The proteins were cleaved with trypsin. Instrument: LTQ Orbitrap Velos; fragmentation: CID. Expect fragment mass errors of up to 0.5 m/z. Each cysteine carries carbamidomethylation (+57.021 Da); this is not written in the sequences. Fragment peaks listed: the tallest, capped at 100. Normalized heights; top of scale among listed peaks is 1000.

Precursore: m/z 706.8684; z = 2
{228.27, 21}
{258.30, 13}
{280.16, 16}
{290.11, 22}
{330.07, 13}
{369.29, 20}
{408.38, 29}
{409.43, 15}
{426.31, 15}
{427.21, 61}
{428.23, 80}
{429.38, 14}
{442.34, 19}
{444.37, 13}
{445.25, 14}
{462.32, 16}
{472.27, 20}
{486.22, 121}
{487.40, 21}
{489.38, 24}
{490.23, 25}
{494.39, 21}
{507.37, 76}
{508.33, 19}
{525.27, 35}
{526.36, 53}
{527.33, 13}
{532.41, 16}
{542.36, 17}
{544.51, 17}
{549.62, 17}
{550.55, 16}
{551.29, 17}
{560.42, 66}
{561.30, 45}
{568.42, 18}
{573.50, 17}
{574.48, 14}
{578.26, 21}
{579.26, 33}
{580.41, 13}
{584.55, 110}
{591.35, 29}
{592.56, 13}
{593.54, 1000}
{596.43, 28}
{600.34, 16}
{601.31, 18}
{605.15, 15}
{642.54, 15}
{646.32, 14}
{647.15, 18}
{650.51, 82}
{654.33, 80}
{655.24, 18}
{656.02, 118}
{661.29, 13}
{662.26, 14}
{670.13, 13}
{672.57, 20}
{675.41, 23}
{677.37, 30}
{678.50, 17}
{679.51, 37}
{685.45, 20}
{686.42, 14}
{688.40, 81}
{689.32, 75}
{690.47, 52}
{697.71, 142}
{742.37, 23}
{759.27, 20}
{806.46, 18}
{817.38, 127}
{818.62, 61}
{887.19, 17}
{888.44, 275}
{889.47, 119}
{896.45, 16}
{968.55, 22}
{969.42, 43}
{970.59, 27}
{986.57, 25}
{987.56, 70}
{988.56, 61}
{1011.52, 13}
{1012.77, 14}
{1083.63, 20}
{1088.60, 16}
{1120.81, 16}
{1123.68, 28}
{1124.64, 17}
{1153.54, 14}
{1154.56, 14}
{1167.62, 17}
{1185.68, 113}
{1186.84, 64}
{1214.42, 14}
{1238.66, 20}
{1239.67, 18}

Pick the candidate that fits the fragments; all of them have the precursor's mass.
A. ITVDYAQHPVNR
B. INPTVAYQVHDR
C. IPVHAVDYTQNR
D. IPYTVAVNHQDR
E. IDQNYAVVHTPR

B, INPTVAYQVHDR.

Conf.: 99%
Peak annotations: {"290.11": "y2", "427.21": "y3", "526.36": "y4", "654.33": "y5", "817.38": "y6", "888.44": "y7", "987.56": "y8", "494.39": "y8²⁺", "1185.68": "y10", "593.54": "y10²⁺", "650.51": "y11²⁺", "228.27": "b2", "525.27": "b5", "596.43": "b6", "986.57": "b9", "1123.68": "b10", "1238.66": "b11", "584.55": "y10-H2O²⁺", "507.37": "b5-H2O", "578.26": "b6-H2O", "579.26": "b6-NH3", "742.37": "b7-NH3", "968.55": "b9-H2O", "697.71": "parent-H2O²⁺", "527.33": "y4 iso1", "580.41": "b6-NH3 iso1", "655.24": "y5 iso1", "889.47": "y7 iso1", "1124.64": "b10 iso1", "1186.84": "y10 iso1", "1239.67": "b11 iso1"}